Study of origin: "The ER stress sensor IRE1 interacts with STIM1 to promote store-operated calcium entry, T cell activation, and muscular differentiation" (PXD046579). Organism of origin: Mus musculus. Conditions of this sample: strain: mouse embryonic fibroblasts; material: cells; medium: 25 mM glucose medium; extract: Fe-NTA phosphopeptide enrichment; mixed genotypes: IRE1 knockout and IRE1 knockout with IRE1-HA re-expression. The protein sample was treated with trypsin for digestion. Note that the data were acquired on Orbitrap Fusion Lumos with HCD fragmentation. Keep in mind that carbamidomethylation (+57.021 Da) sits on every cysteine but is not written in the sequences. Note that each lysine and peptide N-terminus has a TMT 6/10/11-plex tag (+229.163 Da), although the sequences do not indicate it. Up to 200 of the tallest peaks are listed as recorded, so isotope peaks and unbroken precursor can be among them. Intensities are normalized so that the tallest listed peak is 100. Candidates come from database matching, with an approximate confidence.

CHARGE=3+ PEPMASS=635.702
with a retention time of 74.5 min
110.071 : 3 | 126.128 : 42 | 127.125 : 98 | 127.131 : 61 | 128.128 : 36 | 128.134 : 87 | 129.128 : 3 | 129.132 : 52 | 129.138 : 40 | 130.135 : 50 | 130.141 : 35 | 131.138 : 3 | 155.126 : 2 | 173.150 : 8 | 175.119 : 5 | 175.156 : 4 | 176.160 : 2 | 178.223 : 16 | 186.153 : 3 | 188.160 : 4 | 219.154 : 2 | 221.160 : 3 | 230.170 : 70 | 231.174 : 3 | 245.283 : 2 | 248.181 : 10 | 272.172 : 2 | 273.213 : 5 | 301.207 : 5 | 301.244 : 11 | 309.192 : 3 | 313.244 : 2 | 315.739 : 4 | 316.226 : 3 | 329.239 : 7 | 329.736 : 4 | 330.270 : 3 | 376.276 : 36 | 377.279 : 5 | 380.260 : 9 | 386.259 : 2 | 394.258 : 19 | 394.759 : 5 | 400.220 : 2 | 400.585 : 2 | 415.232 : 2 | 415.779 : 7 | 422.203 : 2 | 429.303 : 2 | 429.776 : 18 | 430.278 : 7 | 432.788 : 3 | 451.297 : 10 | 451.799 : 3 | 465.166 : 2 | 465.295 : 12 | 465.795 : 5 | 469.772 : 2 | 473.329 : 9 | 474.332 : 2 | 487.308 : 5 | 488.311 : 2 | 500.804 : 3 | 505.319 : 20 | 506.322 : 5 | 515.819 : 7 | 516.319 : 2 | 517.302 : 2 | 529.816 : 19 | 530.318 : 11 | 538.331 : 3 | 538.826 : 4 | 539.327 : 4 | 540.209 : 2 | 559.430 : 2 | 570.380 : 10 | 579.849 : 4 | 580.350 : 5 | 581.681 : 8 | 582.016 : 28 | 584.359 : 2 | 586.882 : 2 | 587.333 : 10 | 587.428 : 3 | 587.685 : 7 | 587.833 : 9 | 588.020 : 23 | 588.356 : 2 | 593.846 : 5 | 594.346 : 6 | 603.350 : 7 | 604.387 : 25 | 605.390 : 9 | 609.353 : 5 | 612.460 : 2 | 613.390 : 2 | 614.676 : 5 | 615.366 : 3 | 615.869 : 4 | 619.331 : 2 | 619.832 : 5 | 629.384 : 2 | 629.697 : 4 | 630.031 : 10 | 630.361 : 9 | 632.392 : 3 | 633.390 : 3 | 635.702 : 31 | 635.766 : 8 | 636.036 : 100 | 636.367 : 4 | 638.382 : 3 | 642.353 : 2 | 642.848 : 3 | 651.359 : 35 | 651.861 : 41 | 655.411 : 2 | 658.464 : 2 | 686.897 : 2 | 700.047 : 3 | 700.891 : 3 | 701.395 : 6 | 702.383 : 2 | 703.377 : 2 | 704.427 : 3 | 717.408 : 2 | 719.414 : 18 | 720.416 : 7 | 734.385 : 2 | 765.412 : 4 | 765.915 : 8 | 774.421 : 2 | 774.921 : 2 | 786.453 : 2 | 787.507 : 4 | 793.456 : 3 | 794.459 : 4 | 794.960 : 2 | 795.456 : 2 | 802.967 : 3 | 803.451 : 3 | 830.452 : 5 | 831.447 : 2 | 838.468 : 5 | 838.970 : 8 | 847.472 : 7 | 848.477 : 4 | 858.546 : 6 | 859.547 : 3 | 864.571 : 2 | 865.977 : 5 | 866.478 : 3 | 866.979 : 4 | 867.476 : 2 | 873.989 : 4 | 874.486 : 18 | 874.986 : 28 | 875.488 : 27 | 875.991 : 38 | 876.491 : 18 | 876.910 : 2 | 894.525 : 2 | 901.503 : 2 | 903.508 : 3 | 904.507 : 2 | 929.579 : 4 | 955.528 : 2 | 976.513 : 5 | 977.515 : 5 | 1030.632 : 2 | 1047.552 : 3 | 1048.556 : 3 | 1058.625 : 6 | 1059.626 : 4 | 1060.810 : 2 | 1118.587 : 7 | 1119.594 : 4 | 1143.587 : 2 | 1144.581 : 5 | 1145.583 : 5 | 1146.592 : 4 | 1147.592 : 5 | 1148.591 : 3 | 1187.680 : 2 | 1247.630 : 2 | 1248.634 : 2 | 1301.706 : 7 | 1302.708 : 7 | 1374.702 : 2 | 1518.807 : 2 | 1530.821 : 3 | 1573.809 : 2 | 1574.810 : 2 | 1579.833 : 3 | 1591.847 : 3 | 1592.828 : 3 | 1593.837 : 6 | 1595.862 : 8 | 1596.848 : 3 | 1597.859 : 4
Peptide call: AKEAAEQDVEK (0.99)
Elemental formula: C74[13C]12H144N17[15N]3O27 | Theoretical neutral mass: 1904.0823 Da | Intensity explained: 59% | Taxon: Mus musculus | Precursor neutral mass: 1904.084 Da | Stretches of unproven order: none
Ion assignments: reporter at 127.13, reporter at 128.13, cleaved tag at 230.17, reporter at 127.13, reporter at 129.13, reporter at 130.14, reporter at 126.13, b8^2+ 13C at 651.86, reporter at 129.14, reporter at 128.13, y1 at 376.28, reporter at 130.14, b8^2+ at 651.36, precursor^3+ at 635.70, y3 at 604.39, y2 at 505.32, b3^2+ at 394.26, b6^2+ at 529.82, y4 at 719.41, b4^2+ at 429.78, b5^2+ at 465.30, b6^2+ 13C at 530.32, precursor-NH3^3+ at 630.03, precursor-NH3^3+ 13C at 630.36, y3 13C at 605.39, b10^2+ 13C at 765.92, y5 at 847.47, y4 13C at 720.42, b4^2+ 13C at 430.28, b8 at 1301.71, y8 at 1118.59, b8 13C at 1302.71, b6 at 1058.63, b4 at 858.55, b7^2+ 13C at 594.35, y6 at 976.51, y6 13C at 977.52, a1 at 273.21, y1 13C at 377.28, b1 at 301.21, b5^2+ 13C at 465.80, y2-H2O at 487.31, y5-NH3 at 830.45, b7^2+ at 593.85, b3^2+ 13C at 394.76, y2 13C at 506.32, b10^2+ at 765.41, b5 at 929.58, y8 13C at 1119.59, y5 13C at 848.48, b3 at 787.51, precursor-H2O^3+ at 629.70, b6 13C at 1059.63, cleaved tag 13C at 231.17, b8-NH3^2+ at 642.85, y7 at 1047.55, y7 13C at 1048.56, reporter at 129.13, b9^2+ at 700.89, reporter at 131.14, b4 13C at 859.55, y4-NH3 at 702.38, b8-H2O^2+ at 642.35, b2 at 658.46, internal-KEAA at 629.38, y9 13C at 1248.63, y9 at 1247.63, a6 at 1030.63, y2-H2O 13C at 488.31, y5-H2O^2+ at 415.23